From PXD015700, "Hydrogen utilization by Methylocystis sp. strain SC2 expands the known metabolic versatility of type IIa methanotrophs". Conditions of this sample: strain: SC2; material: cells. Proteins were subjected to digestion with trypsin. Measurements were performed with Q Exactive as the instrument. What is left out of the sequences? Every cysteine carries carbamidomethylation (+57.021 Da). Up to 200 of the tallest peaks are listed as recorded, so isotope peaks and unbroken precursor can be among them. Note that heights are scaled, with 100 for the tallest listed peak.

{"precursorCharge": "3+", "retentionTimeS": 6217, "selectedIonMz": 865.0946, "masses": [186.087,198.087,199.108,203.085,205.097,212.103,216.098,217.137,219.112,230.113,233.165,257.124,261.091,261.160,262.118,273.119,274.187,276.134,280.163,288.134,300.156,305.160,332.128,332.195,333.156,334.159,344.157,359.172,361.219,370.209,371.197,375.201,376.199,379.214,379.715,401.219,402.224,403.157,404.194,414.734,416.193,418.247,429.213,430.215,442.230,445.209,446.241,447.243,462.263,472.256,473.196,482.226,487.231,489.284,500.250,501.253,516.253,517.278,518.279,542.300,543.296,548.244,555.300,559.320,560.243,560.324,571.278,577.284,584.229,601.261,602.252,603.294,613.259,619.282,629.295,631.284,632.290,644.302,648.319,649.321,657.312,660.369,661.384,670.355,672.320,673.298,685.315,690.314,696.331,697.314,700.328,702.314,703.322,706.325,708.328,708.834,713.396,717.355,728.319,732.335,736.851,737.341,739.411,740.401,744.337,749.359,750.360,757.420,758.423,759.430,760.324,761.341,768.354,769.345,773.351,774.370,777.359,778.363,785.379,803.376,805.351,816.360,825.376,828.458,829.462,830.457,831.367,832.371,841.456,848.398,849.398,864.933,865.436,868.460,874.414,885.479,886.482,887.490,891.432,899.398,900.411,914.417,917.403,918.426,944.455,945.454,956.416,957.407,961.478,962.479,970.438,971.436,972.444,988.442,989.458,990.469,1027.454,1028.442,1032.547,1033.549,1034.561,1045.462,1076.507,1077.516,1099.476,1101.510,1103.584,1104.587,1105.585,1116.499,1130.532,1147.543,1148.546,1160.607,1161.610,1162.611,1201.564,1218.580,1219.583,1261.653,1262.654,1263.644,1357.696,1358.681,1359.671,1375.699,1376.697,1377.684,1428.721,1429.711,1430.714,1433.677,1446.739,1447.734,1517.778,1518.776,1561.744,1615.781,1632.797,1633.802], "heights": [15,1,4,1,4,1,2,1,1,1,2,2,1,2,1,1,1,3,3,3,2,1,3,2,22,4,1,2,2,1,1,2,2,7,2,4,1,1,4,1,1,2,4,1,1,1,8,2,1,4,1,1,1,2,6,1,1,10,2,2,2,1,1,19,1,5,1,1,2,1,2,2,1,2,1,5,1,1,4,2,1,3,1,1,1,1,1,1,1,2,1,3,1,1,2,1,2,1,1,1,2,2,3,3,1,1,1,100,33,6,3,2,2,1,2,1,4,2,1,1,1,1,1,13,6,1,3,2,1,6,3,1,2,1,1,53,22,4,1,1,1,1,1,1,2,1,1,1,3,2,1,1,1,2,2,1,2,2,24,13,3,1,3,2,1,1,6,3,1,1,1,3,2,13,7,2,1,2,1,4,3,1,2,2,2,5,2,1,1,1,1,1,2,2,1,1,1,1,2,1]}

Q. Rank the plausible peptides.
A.
1) ANFLAMEALDAANTGAFGAPTPTSVR	high, 99%

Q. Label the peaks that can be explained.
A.
mz,ion
186.09,b_2
198.09,int. NT-H2O
199.11,int. PT
203.09,int. AM
205.10,int. FG
212.10,int. TGA-H2O
216.10,int. NT
219.11,int. AF
230.11,int. TGA
233.17,int. FL-CO
257.12,int. AAN
261.09,int. ME
261.16,int. FL
262.12,int. NF
273.12,int. NTG
274.19,y_2
276.13,int. GAF
280.16,y_5^2
300.16,int. ALD
305.16,a_3
332.13,int. AME
332.20,int. FLA
333.16,b_3
334.16,b_3+i
344.16,int. ANTG
361.22,y_3
370.21,y_7-H2O^2
375.20,int. NFL
379.21,y_7^2
379.72,y_7^2+i
414.73,y_8^2
418.25,a_4
429.21,b_4-NH3
430.22,b_4-NH3+i
445.21,int. LAME
446.24,b_4
447.24,b_4+i
462.26,y_4
489.28,a_5
500.25,b_5-NH3
501.25,b_5-NH3+i
517.28,b_5
518.28,b_5+i
543.30,y_11-H2O^2
559.32,y_5
560.32,y_5+i
631.28,b_6-NH3
632.29,b_6-NH3+i
648.32,b_6
649.32,b_6+i
660.37,y_6
739.41,y_7-H2O
757.42,y_7
758.42,y_7+i
759.43,y_7+2i
777.36,b_7
778.36,b_7+i
828.46,y_8
829.46,y_8+i
830.46,y_8+2i
831.37,b_8-NH3
832.37,b_8-NH3+i
848.40,b_8
849.40,b_8+i
868.46,y_9-NH3
885.48,y_9
886.48,y_9+i
887.49,y_9+2i
944.46,b_9-NH3
945.45,b_9-NH3+i
961.48,b_9
962.48,b_9+i
1032.55,y_10
1033.55,y_10+i
1034.56,y_10+2i
1076.51,b_10
1077.52,b_10+i
1103.58,y_11
1104.59,y_11+i
1105.59,y_11+2i
1147.54,b_11
1148.55,b_11+i
1160.61,y_12
1161.61,y_12+i
1162.61,y_12+2i
1201.56,b_12-NH3
1218.58,b_12
1219.58,b_12+i
1261.65,y_13
1262.65,y_13+i
1357.70,y_14-H2O
1358.68,y_14-NH3
1375.70,y_14
1376.70,y_14+i
1428.72,y_15-H2O
1429.71,y_15-NH3
1430.71,y_15-NH3+i
1433.68,b_14
1446.74,y_15
1447.73,y_15+i
1517.78,y_16
1518.78,y_16+i
1561.74,b_16
1615.78,y_17-NH3
1632.80,y_17
1633.80,y_17+i

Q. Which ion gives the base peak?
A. Ion: y_7. m/z: 757.420. Corresponds to the last 7 residues (PTPTSVR), charge 1+.

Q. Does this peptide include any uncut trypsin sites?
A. There are none.